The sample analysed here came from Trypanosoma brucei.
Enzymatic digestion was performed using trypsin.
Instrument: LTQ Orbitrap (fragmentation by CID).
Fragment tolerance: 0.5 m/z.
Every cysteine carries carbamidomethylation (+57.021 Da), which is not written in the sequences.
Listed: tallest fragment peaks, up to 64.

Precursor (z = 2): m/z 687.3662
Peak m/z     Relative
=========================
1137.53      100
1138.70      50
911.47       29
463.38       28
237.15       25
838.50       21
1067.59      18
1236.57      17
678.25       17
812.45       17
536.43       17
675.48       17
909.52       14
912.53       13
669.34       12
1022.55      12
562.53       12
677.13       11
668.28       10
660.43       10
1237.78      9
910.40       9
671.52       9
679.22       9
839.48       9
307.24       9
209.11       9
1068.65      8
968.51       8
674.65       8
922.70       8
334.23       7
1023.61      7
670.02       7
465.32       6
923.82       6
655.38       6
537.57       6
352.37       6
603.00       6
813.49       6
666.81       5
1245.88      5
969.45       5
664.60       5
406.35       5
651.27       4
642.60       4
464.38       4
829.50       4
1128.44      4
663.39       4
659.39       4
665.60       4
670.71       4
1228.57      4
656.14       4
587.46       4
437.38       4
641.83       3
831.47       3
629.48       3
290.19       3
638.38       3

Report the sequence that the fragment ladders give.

The precursor ion at m/z 687.3662 carries charge 2+, so its neutral mass is 1372.718 Da.

y series, C-terminal end first, starting from the mass of water plus a proton (19.018):
y2 307.24: +288.22 = a gap consistent with C(+57.02) + K/Q
y3 406.35: +99.11 = V
y4 463.38: +57.03 = G
y6 675.48: +212.10 = a gap consistent with D + P, or L/I + V
y7 838.50: +163.02 = Y
y8 909.52: +71.02 = A
y9 1022.55: +113.03 = L/I
y10 1137.53: +114.98 = D
y11 1236.57: +99.04 = V
Going from the last y ion to the whole peptide (MH+): 137.16 = H

b series read N-terminus first; origin at a proton (1.007):
b2 237.15: +236.14 = a gap consistent with H + V
b4 465.32: +228.17 = a gap consistent with D + L/I, or E + V, or M + P, or N + N
b5 536.43: +71.11 = A
b7 812.45: +276.02 = a gap consistent with E + F, or E + M(+15.99), or L/I + Y
b8 911.47: +99.02 = V
b9 968.51: +57.04 = G
b10 1067.59: +99.08 = V
Beyond the last b ion, up to the whole peptide (MH+, less water): 288.12 = a gap consistent with C(+57.02) + K/Q

The complement of y 675.48 lies 113.20 from b 812.45: L/I

So far the sequence reads HVDLAYLVGV<gap 288.22>, with masses in place of the unread parts. L = Leu or Ile.

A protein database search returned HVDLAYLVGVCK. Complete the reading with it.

The gap of 288.22 is C(+57.02)K, calculated 288.126.
Its calculated mass is 1372.717 Da, and the precursor gives 1372.718.

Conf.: confident
Labelled peaks: 307.24 (y2), 406.35 (y3), 463.38 (y4), 675.48 (y6), 838.50 (y7), 909.52 (y8), 1022.55 (y9), 1137.53 (y10), 1236.57 (y11), 237.15 (b2), 465.32 (b4), 536.43 (b5), 812.45 (b7), 911.47 (b8), 968.51 (b9), 1067.59 (b10), 290.19 (y2-NH3), 334.23 (b3-H2O), 209.11 (a2), 437.38 (a4), 678.25 (prec-H2O²⁺), 464.38 (y4 isotope), 537.57 (b5 isotope), 813.49 (b7 isotope), 839.48 (y7 isotope), 910.40 (y8 isotope), 912.53 (b8 isotope), 969.45 (b9 isotope), 1023.61 (y9 isotope), 1068.65 (b10 isotope), 1138.70 (y10 isotope)